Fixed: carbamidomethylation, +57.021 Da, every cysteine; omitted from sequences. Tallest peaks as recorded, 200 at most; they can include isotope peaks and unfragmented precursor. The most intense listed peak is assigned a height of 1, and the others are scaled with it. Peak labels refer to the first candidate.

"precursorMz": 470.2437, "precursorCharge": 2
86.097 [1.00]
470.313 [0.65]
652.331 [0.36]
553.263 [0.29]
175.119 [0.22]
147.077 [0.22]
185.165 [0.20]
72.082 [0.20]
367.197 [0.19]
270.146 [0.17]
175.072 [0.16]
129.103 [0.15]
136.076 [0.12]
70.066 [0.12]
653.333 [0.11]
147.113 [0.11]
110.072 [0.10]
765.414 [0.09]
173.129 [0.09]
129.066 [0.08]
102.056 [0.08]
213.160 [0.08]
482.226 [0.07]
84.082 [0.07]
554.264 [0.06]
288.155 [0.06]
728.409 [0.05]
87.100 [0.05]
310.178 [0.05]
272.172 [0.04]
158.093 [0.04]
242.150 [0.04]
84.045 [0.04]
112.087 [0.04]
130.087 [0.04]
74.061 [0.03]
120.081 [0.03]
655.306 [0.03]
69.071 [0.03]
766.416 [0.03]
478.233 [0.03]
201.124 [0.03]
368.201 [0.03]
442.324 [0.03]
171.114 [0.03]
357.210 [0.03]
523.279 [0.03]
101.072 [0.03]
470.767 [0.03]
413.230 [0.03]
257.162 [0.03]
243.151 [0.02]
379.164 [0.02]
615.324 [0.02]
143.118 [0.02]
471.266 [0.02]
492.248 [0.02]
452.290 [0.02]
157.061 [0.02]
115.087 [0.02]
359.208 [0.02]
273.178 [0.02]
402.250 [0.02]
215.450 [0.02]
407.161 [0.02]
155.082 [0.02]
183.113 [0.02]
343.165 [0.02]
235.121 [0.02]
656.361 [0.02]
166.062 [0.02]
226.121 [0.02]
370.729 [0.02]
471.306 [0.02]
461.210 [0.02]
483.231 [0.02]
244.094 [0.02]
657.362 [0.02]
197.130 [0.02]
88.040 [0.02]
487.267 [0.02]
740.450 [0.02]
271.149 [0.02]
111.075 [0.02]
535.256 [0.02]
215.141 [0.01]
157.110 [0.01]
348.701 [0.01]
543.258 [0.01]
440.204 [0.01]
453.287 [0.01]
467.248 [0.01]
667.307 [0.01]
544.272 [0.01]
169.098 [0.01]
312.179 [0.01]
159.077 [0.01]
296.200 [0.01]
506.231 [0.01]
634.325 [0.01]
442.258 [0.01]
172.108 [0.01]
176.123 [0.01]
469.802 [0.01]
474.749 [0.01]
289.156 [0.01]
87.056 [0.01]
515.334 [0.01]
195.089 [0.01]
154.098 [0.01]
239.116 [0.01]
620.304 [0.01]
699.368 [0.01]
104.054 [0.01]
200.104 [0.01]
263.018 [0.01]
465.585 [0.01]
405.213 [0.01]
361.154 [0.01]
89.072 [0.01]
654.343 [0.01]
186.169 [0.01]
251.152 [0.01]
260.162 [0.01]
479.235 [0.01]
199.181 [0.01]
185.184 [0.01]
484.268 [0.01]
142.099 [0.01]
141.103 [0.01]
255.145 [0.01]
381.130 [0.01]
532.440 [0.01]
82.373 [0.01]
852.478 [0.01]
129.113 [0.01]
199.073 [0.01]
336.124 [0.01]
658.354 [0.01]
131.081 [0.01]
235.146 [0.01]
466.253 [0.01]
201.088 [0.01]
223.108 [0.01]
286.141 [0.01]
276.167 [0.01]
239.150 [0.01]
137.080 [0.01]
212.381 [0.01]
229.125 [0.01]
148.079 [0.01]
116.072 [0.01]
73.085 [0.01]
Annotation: 147.113 = y1 | 310.178 = y2 | 367.197 = y3 | 482.226 = y4 | 553.263 = y5 | 652.331 = y6 | 765.414 = y7 | 175.072 = b2 | 288.155 = b3 | 129.103 = y1-H2O | 130.087 = y1-NH3 | 535.256 = y5-H2O | 634.325 = y6-H2O | 157.061 = b2-H2O | 270.146 = b3-H2O | 147.077 = a2 | 260.162 = a3 | 143.118 = int VA-CO | 171.114 = int VA | 173.129 = int SI-CO | 183.113 = int SI-H2O | 185.165 = int IV-CO | 201.124 = int SI | 213.160 = int IV | 244.094 = int ADG | 286.141 = int VAD | 72.082 = imm. V | 84.082 = imm. K-NH3 | 86.097 = imm. L/I | 88.040 = imm. D | 136.076 = imm. Y | 73.085 = imm. V+i | 87.100 = imm. L/I+i | 137.080 = imm. Y+i | 148.079 = a2+i | 186.169 = int IV-CO+i | 271.149 = b3-H2O+i | 289.156 = b3+i | 368.201 = y3+i | 483.231 = y4+i | 554.264 = y5+i | 653.333 = y6+i | 766.416 = y7+i
Ranked matches:
  SSIVADGYK (secure)
Chemical formula: C41H66N10O15
Theoretical neutral mass: 938.4709 Da
Matched intensity: 60%
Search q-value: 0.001
From protein: Major cold shock protein, ssDNA-binding property (cspA, Q0RAX7)
Protein positions: 32-40
Precursor neutral mass: 938.473 Da
Order taken from the database: none

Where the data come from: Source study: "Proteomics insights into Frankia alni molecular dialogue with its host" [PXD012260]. Biological source: Frankia alni ACN14a. Conditions of this sample: strain: ACN14a. Proteins were digested with trypsin. Spectra from Q Exactive.